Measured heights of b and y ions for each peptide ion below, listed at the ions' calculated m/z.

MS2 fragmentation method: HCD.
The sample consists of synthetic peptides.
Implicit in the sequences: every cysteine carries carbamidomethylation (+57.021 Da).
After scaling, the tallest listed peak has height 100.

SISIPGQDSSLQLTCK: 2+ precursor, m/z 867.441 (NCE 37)
201.123=100.00 b2
288.155=79.98 b3
408.191=41.82 y3
1333.642=41.82 y12
307.143=34.55 y2
936.482=27.27 y8
521.275=25.46 y4
649.334=21.81 y5
667.324=20.00 y12²⁺
1236.589=20.00 y11
1051.509=16.37 y9
849.450=14.55 y7
147.113=12.73 y1
762.418=10.91 y6
1179.567=3.64 y10

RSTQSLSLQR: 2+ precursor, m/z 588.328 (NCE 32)
175.119=100.00 y1
1001.537=64.01 b9
1019.548=62.01 y9
873.479=39.99 b8
760.395=35.01 b7
673.363=32.01 b6
932.516=18.99 y8
703.410=15.00 y6
560.279=14.00 b5
503.294=10.00 y4
831.468=10.00 y7
616.378=9.00 y5
303.178=8.00 y2
345.188=8.00 b3
473.247=7.00 b4

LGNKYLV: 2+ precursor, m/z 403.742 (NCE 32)
576.314=100.00 b5
118.086=45.00 y1
413.251=28.00 b4
693.393=24.00 y6
689.398=22.00 b6
171.113=17.00 b2
522.329=12.00 y4
285.156=11.00 b3
231.170=10.00 y2
636.372=7.00 y5
345.203=4.00 b6²⁺
394.234=3.00 y3

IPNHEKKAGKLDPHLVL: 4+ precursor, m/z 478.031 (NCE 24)
599.344=100.00 y16³⁺
560.318=89.99 b15³⁺
522.623=77.98 b14³⁺
593.341=54.00 b16³⁺
132.102=27.00 y1
578.366=16.00 y5
444.586=13.00 b12³⁺
231.170=12.00 y2
666.375=12.00 b12²⁺
566.993=9.00 y15³⁺
783.431=9.00 b14²⁺
440.278=5.00 y12³⁺
591.289=3.00 b5
211.144=2.00 b2
424.243=2.00 b7²⁺
552.320=2.00 b10²⁺
792.965=2.00 y14²⁺
344.254=1.00 y3
595.866=1.00 y11²⁺

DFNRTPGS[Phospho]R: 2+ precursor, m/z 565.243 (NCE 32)
634.294=100.00 b5
533.247=96.00 b4
175.119=87.99 y1
263.103=56.01 b2
731.347=28.00 b6
788.369=23.00 b7

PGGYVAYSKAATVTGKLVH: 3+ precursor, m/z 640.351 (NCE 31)
156.077=100.00 y1
375.166=43.99 b4
212.103=27.00 b3
474.235=25.00 b5
654.393=23.00 y6
155.081=21.00 b2
255.145=20.00 y2
545.272=18.99 b6
723.409=18.99 y14²⁺
911.497=16.00 y18²⁺
553.346=12.00 y5
854.509=12.00 y8
772.943=11.00 y15²⁺
882.986=10.00 y17²⁺
708.335=9.00 b7
753.462=9.00 y7
925.547=9.00 y9
996.584=9.00 y10
368.229=8.00 y3
497.753=7.00 b10²⁺
606.359=7.00 y12²⁺
687.891=7.00 y13²⁺
533.272=5.00 b11²⁺
327.700=4.00 y6²⁺
562.843=4.00 y11²⁺
795.367=4.00 b8
832.954=4.00 b17²⁺
882.488=4.00 b18²⁺
427.758=3.00 y8²⁺
776.412=3.00 b16²⁺
377.235=2.00 y7²⁺
463.277=2.00 y9²⁺
496.324=2.00 y4
583.796=2.00 b12²⁺
923.462=2.00 b9
1211.711=2.00 y12
1065.536=1.00 b11
1124.679=1.00 y11
1166.584=1.00 b12
1374.774=1.00 y13

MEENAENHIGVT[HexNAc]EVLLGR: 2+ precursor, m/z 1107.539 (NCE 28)
1146.636=100.00 y9
1068.442=77.98 b9
955.357=74.02 b8
1259.721=45.00 y10
232.140=39.99 y2
458.309=31.01 y4
1396.779=20.00 y11
345.224=18.01 y3
1510.822=17.00 y12
175.119=15.00 y1
575.213=15.00 b5
990.547=15.00 y7
557.377=14.00 y5
704.256=14.00 b6
912.976=14.00 y15²⁺
818.299=12.00 b7
1224.531=12.00 b11
686.420=7.00 y6
261.090=5.00 b2
390.133=5.00 b3
504.176=5.00 b4
977.497=5.00 y16²⁺
1125.463=5.00 b10
1639.865=5.00 y13